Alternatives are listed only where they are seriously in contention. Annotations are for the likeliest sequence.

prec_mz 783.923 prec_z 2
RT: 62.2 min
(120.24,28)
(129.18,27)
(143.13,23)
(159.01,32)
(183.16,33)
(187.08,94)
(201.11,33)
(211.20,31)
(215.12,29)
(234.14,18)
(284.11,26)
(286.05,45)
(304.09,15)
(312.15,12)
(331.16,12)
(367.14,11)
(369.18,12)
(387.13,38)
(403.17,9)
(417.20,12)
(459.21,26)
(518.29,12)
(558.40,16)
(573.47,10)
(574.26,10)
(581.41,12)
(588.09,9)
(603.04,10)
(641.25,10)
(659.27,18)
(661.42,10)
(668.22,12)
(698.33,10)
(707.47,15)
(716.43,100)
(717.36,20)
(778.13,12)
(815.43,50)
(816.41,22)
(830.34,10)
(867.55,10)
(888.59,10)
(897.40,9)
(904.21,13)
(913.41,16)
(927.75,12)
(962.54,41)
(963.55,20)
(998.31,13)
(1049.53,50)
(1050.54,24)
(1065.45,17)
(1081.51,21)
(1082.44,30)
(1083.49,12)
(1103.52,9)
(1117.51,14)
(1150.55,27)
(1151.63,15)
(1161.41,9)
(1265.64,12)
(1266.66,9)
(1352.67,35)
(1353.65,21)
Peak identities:
187.08,a_2
201.11,y_2-NH3
215.12,b_2
284.11,b_3-H2O
331.16,y_3
417.20,b_4
459.21,y_5
518.29,b_5
558.40,y_6
659.27,y_7
698.33,y_8-H2O
716.43,y_8
717.36,y_8 iso1
815.43,y_9
816.41,y_9 iso1
962.54,y_10
963.55,y_10 iso1
1049.53,y_11
1050.54,y_11 iso1
1150.55,y_12
1151.63,y_12 iso1
1265.64,y_13
1266.66,y_13 iso1
1352.67,y_14
1353.65,y_14 iso1
Match: LTSDTSFVGTVGALAK (99%)
Modified residues: none | Protein: Testis-specific Y-encoded-like protein 5 (Tspyl5, Q69ZB3) | Location: 110-125 | Species: Mus musculus | Order taken from the database: L1-T2, G12-A13, L14-K16

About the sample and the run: The analysed material came from Mus musculus. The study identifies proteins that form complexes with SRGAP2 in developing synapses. Sample details: strain: Swiss; material: brain synaptic membrane fraction; time: postnatal day 15; extract: co-immunoprecipitation, on-bead tryptic digest. Digestion protease: trypsin. Which instrument and fragmentation? Orbitrap Fusion and HCD. Fragment m/z values are accurate only to about 0.5.